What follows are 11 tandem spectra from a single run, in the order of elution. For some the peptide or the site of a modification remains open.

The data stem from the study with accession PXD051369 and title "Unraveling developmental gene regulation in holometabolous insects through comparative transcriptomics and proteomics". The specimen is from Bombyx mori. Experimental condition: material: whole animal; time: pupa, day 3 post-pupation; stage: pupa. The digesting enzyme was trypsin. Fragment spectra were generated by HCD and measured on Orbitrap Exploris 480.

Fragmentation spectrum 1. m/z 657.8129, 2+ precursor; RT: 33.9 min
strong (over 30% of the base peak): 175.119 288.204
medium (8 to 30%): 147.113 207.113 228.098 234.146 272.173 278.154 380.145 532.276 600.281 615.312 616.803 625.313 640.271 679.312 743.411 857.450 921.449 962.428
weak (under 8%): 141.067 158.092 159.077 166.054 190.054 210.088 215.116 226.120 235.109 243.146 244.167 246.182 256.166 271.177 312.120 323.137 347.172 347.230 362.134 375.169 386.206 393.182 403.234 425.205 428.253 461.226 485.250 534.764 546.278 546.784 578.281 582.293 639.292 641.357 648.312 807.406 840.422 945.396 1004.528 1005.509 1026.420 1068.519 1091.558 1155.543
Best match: GTSFNKM(+15.99)EDLR isolated at M+1
Confidence in the match: confident, 99%
Peak identities: 141.067 = b2-H2O, 158.092 = y1-NH3, 159.077 = b2, 175.119 = y1, 207.113 = internal SF-CO, 228.098 = b3-H2O, 235.109 = internal SF, 243.146 = internal NK, 271.177 = y2-NH3, 288.204 = y2, 375.169 = b4-H2O, 386.206 = y3-NH3, 393.182 = b4, 403.234 = y3, 461.226 = y7 2+, 532.276 = y4, 534.764 = y8 2+, 546.278 = y9-CH4SO 2+, 546.784 = y9-CH4SO 2+ isotope, 578.281 = y9 2+, 615.312 = y5-CH4SO, 625.313 = prec-CH4SO 2+, 648.312 = prec-H2O 2+, 679.312 = y5, 743.411 = y6-CH4SO, 807.406 = y6, 857.450 = y7-CH4SO, 921.449 = y7, 962.428 = b9-CH4SO, 1026.420 = b9, 1068.519 = y8, 1091.558 = y9-CH4SO, 1155.543 = y9

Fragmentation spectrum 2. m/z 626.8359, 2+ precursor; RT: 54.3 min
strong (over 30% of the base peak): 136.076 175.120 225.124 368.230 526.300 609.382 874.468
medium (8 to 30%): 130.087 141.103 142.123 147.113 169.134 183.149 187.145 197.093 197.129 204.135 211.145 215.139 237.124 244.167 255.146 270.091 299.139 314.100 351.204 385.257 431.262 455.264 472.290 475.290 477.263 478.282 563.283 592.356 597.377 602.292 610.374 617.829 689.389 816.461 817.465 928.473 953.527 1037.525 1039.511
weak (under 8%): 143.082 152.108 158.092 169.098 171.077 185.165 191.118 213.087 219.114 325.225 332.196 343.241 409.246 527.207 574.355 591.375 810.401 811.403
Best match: LTYGQDVNTLK isolated at M+1
Confidence in the match: confident, 99%
Peak identities: 130.087 = y1-NH3, 136.076 = Imm-Y, 147.113 = y1, 187.145 = a2, 197.129 = b2-H2O, 215.139 = b2, 343.241 = y3-H2O, 475.290 = y4, 563.283 = b5, 574.355 = y5, 617.829 = prec-NH3 2+, 689.389 = y6, 874.468 = y8, 1037.525 = y9

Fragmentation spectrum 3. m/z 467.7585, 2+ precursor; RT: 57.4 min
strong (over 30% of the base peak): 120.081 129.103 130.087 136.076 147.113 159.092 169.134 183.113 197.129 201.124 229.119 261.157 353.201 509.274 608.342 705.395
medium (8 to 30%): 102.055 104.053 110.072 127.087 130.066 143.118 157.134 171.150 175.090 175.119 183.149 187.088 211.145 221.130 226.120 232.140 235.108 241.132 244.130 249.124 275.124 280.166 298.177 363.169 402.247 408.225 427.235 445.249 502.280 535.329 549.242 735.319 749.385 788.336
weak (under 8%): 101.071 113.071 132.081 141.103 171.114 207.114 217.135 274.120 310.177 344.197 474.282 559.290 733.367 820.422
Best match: LDPVTFNK isolated at M+1
Confidence in the match: confident, 99%
Peak identities: 120.081 = Imm-F, 129.103 = y1-H2O, 130.087 = y1-NH3, 147.113 = y1, 169.134 = internal PV-CO, 197.129 = internal PV, 201.124 = a2, 221.130 = internal TF-CO, 229.119 = b2, 244.130 = y2-NH3, 249.124 = internal TF, 261.157 = y2, 298.177 = a3, 344.197 = y6-H2O 2+, 353.201 = y6 2+, 363.169 = internal TFN, 408.225 = y3, 445.249 = internal PVTF, 509.274 = y4, 559.290 = internal PVTFN, 608.342 = y5, 705.395 = y6, 820.422 = y7

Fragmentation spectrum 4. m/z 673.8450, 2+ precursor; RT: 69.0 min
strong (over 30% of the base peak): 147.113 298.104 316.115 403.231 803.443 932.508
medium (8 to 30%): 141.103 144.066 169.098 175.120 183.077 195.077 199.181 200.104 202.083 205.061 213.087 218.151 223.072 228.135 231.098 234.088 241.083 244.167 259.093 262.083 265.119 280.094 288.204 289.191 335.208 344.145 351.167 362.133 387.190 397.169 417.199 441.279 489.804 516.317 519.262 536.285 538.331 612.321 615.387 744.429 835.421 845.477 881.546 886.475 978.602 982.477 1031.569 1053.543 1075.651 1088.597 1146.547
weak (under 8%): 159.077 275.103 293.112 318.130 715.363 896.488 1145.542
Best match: (+42.01)-ESGVSTEVINAAK
Confidence in the match: fairly confident, 85%
Peak identities: 144.066 = a1, 147.113 = y1, 218.151 = y2, 228.135 = internal IN, 231.098 = a2, 241.083 = b2-H2O, 259.093 = b2, 289.191 = y3, 298.104 = b3-H2O, 316.115 = b3, 318.130 = internal STE, 397.169 = b4-H2O, 403.231 = y4, 417.199 = internal VSTE, 516.317 = y5, 536.285 = y11-NH3 2+, 615.387 = y6, 744.429 = y7, 845.477 = y8, 932.508 = y9, 1031.569 = y10, 1088.597 = y11

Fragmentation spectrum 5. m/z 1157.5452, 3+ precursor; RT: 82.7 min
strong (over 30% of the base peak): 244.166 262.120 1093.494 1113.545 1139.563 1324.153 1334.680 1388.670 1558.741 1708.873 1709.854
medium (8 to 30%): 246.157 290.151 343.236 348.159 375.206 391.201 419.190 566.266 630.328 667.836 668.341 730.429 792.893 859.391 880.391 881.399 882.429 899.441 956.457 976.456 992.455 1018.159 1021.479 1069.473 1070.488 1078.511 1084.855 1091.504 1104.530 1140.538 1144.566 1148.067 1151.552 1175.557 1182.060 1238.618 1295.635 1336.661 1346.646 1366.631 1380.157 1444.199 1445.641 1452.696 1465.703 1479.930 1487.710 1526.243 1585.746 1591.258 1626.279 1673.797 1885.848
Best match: AFAEFQEGNLHALRPDDAPNTAQAC(+57.02)LEQEAR isolated at M+1
Confidence in the match: confident, 99%
Peak identities: 246.157 = y2, 290.151 = b3, 348.159 = internal FAE, 375.206 = y3, 391.201 = a4, 419.190 = b4, 566.266 = b5, 792.893 = b14 2+, 880.391 = b8, 881.399 = b8 isotope, 956.457 = b17 2+, 976.456 = y8, 1021.479 = y18 2+, 1104.530 = y9, 1113.545 = y20 2+, 1148.067 = b21 2+, 1151.552 = prec-NH3 3+, 1175.557 = y10, 1182.060 = y21 2+, 1238.618 = y22 2+, 1295.635 = y23 2+, 1324.153 = y24 2+, 1380.157 = y25-NH3 2+, 1388.670 = y25 2+, 1444.199 = y26-NH3 2+, 1452.696 = y26 2+, 1487.710 = y13, 1526.243 = y27 2+, 1558.741 = y14, 1626.279 = y29 2+, 1673.797 = y15, 1885.848 = y17

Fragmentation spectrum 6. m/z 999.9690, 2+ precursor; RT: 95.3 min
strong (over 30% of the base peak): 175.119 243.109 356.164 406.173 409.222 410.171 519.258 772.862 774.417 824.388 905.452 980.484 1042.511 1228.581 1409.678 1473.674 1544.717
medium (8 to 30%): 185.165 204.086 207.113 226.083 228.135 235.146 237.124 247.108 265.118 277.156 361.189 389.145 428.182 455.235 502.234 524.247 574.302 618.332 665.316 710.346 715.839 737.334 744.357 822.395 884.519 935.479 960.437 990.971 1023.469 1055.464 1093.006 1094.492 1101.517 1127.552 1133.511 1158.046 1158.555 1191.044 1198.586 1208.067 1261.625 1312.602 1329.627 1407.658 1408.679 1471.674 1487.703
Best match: C(+39.99)VLVGGTTGEHMSLNVADR
Confidence in the match: leaning, 70%
Peak identities: 175.119 = y1, 356.164 = b3, 361.189 = y3, 455.235 = b4, 574.302 = y5, 665.316 = y12 2+, 715.839 = y13 2+, 744.357 = y14 2+, 772.862 = y15 2+, 774.417 = y7, 822.395 = y16 2+, 905.452 = y8, 990.971 = prec-H2O 2+, 1042.511 = y9, 1094.492 = b11, 1228.581 = y11, 1312.602 = y12-NH3, 1329.627 = y12, 1407.658 = b14-H2O, 1487.703 = y14, 1544.717 = y15

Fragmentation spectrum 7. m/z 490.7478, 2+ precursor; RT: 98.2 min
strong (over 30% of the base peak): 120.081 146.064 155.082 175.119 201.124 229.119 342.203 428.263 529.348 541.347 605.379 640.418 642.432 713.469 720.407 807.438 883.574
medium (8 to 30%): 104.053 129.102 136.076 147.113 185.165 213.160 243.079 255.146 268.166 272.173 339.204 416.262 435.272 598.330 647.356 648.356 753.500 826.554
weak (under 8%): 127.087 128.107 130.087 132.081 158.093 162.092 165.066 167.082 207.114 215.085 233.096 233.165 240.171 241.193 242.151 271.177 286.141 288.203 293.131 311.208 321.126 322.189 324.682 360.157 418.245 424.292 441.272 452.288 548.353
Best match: (+42.01)-MSDGLFLR
Confidence in the match: fairly confident, 90%
Peak identities: 104.053 = Imm-M, 120.081 = Imm-F, 146.064 = a1, 158.093 = y1-NH3, 175.119 = y1, 233.096 = a2, 243.079 = b2-H2O, 271.177 = y2-NH3, 286.141 = internal DGL, 288.203 = y2, 418.245 = y3-NH3, 435.272 = y3, 548.353 = y4, 605.379 = y5, 720.407 = y6, 807.438 = y7

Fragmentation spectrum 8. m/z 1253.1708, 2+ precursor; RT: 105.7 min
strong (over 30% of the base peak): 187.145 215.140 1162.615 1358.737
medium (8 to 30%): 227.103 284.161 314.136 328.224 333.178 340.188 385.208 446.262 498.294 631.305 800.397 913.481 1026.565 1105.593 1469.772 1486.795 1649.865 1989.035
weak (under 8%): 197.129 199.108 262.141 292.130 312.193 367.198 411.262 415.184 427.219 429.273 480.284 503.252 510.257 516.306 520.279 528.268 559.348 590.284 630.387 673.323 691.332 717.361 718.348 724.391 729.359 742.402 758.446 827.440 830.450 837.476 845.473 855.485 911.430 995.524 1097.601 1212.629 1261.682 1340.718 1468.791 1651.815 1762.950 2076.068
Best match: TIITSPEIYQPVGPYSQAILADK isolated at M+1
Confidence in the match: confident, 99%
Peak identities: 187.145 = a2, 197.129 = b2-H2O, 199.108 = internal PE-CO, 215.140 = b2, 227.103 = internal PE, 262.141 = y2, 292.130 = internal YQ, 314.136 = internal SPE, 328.224 = b3, 333.178 = y3, 340.188 = internal PEI, 411.262 = b4-H2O, 415.184 = internal TSPE, 427.219 = internal SPEI, 429.273 = b4, 446.262 = y4, 498.294 = b5-H2O, 503.252 = internal PEIY, 516.306 = b5, 559.348 = y5, 630.387 = y6, 724.391 = b7-H2O, 742.402 = b7, 758.446 = y7, 837.476 = b8-H2O, 845.473 = y8, 855.485 = b8, 1105.593 = y10, 1162.615 = y11, 1261.682 = y12, 1340.718 = y13-H2O, 1358.737 = y13, 1468.791 = y14-H2O, 1469.772 = y14-NH3, 1486.795 = y14, 1649.865 = y15, 1762.950 = y16, 1989.035 = y18, 2076.068 = y19

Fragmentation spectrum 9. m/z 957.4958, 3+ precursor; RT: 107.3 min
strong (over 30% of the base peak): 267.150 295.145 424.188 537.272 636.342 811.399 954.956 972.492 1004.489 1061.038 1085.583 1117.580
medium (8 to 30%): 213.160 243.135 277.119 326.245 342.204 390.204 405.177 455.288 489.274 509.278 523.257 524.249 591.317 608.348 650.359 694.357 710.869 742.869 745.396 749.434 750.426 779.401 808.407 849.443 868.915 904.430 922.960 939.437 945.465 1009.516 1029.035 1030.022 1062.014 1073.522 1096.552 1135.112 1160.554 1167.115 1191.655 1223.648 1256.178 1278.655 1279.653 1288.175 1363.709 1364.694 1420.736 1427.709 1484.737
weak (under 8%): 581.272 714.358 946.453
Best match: FFELVLIVTADHGPAVSGAHNTM(+15.99)VTAR isolated at M+1
Confidence in the match: confident, 99%
Peak identities: 213.160 = internal LV, 243.135 = internal EL, 267.150 = a2, 277.119 = internal FE, 295.145 = b2, 326.245 = internal LVL, 342.204 = internal ELV, 390.204 = internal FEL, 424.188 = b3, 455.288 = internal ELVL, 489.274 = internal FELV, 509.278 = a4, 537.272 = b4, 608.348 = a5, 636.342 = b5, 694.357 = y6, 710.869 = y15-CH4SO 2+, 714.358 = y14 2+, 742.869 = y15 2+, 749.434 = b6, 779.401 = y16-CH4SO 2+, 808.407 = y7, 811.399 = y16 2+, 868.915 = y17 2+, 904.430 = y18 2+, 922.960 = y19-CH4SO 2+, 945.465 = y8, 946.453 = y19-NH3 2+, 954.956 = y19 2+, 972.492 = y20-CH4SO 2+, 1004.489 = y20 2+, 1009.516 = y10-CH4SO, 1029.035 = y21-CH4SO 2+, 1061.038 = y21 2+, 1073.522 = y10, 1085.583 = y22-CH4SO 2+, 1096.552 = y11-CH4SO, 1117.580 = y22 2+, 1135.112 = y23-CH4SO 2+, 1160.554 = y11, 1167.115 = y23 2+, 1191.655 = y24-CH4SO 2+, 1223.648 = y24 2+, 1256.178 = y25-CH4SO 2+, 1279.653 = y25-NH3 2+, 1288.175 = y25 2+, 1363.709 = y14-CH4SO, 1420.736 = y15-CH4SO, 1427.709 = y14, 1484.737 = y15

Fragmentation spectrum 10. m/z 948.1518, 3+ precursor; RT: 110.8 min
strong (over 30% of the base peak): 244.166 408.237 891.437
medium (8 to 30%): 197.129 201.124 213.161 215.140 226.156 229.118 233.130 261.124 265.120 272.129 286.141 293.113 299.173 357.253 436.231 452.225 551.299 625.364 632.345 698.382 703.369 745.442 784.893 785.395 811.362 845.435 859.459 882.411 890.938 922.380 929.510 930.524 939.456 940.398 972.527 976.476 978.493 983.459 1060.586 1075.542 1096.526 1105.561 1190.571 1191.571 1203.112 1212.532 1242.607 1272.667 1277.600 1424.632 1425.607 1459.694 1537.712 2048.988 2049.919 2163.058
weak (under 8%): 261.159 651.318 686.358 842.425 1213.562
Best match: VAQHPVLSIDPDFREFLESGMDLPK isolated at M+2
Confidence in the match: fairly confident, 90%
Peak identities: 226.156 = y2-H2O, 244.166 = y2, 299.173 = b3, 357.253 = y3, 408.237 = a4, 436.231 = b4, 632.345 = b6, 745.442 = b7, 784.893 = y13 2+, 785.395 = y13 2+ isotope, 882.411 = y15-NH3 2+, 890.938 = y15 2+, 891.437 = y15 2+ isotope, 939.456 = y16-H2O 2+, 1060.586 = b10, 1096.526 = y19-NH3 2+, 1203.112 = y21 2+, 1242.607 = b22 2+, 1272.667 = b12

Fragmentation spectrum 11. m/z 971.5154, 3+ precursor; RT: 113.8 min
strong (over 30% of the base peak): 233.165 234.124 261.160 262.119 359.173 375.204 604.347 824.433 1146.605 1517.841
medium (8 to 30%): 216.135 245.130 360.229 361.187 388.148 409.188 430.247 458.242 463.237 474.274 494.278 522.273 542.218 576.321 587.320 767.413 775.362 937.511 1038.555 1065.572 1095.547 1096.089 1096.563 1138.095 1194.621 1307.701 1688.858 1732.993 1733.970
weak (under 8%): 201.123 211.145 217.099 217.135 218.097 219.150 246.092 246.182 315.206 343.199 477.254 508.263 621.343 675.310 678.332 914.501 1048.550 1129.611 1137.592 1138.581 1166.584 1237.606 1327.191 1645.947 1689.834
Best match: LFNFVTN(+0.98)GNTASKPILEQLGYPFNVK
Confidence in the match: fairly confident, 90%
Peak identities: 201.123 = internal VT, 211.145 = internal PI, 216.135 = internal SK, 217.135 = internal PF-CO, 233.165 = a2, 234.124 = internal FN-CO, 245.130 = internal PF, 246.182 = y2, 261.160 = b2, 262.119 = internal FN, 343.199 = y3-NH3, 359.173 = internal PFN, 360.229 = y3, 361.187 = internal NFV, 375.204 = b3, 388.148 = internal TN(+0.98)GN, 409.188 = internal FNF, 458.242 = internal PFNV, 494.278 = a4, 522.273 = b4, 587.320 = y5-NH3, 604.347 = y5, 621.343 = b5, 767.413 = y6, 824.433 = y7, 937.511 = y8, 1038.555 = y19 2+, 1048.550 = y9-NH3, 1065.572 = y9, 1096.089 = y20 2+, 1137.592 = y21-H2O 2+, 1138.095 = y21-NH3 2+, 1146.605 = y21 2+, 1194.621 = y10, 1307.701 = y11, 1517.841 = y13, 1645.947 = y14, 1732.993 = y15